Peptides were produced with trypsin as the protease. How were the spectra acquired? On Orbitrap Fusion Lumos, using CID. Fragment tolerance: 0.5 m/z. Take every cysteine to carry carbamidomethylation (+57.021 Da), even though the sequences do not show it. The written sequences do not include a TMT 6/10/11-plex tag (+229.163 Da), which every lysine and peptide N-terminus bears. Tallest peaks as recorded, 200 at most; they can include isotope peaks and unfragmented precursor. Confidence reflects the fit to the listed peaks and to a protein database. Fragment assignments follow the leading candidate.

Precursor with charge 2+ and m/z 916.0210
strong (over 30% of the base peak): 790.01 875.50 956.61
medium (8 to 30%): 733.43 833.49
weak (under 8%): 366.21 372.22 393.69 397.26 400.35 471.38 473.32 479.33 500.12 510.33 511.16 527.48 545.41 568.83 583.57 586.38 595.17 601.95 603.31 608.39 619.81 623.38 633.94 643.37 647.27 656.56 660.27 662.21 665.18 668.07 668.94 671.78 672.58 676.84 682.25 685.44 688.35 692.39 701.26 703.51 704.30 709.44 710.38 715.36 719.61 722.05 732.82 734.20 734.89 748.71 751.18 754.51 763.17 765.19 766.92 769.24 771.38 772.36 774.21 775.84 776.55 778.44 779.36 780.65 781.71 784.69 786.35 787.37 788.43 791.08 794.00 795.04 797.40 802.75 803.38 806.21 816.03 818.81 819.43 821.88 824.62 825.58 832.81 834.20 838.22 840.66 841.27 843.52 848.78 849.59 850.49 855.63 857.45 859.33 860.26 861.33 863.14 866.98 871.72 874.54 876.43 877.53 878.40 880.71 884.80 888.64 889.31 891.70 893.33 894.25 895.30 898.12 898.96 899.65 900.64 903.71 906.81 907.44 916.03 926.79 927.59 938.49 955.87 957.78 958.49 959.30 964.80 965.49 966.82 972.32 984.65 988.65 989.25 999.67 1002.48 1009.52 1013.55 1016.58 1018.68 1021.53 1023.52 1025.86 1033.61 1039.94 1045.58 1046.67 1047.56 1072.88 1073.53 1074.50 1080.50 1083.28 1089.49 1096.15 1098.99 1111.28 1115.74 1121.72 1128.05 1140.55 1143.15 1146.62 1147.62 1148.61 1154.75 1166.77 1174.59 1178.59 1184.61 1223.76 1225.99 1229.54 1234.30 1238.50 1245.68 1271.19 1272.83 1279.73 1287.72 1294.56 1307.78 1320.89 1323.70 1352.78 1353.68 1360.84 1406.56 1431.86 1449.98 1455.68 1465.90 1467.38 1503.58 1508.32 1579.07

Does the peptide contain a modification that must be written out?
No reportable modification.

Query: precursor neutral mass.
In daltons, 1830.027, from (m/z − 1.00728) × 2.

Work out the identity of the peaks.
875.50 is y8 | 988.65 is y9 +I | 1045.58 is y10 +G | 1146.62 is y11 +T | 685.44 is b5 | 786.35 is b6 +T | 843.52 is b7 +G | 956.61 is b8 +I | 1166.77 is b10 +PL | 1352.78 is b12 +GE | 1465.90 is b13 +I | 733.43 is b13++ | 833.49 is b15++ +IS | 857.45 is y8-H2O | 787.37 is b6 isotope | 876.43 is y8 isotope | 957.78 is b8 isotope | 1046.67 is y10 isotope | 1147.62 is y11 isotope | 1353.68 is b12 isotope

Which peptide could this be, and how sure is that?
GIADVTGIPLGEIISF (confidence 99%)

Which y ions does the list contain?
y8, y9, y10 and y11.

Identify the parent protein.
Acid ceramidase (Asah1, Q6P7S1), residues 117 to 132.

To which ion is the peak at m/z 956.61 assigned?
For m/z 956.61, the assignment is b8: the first 8 residues (GIADVTGI), charge 1+.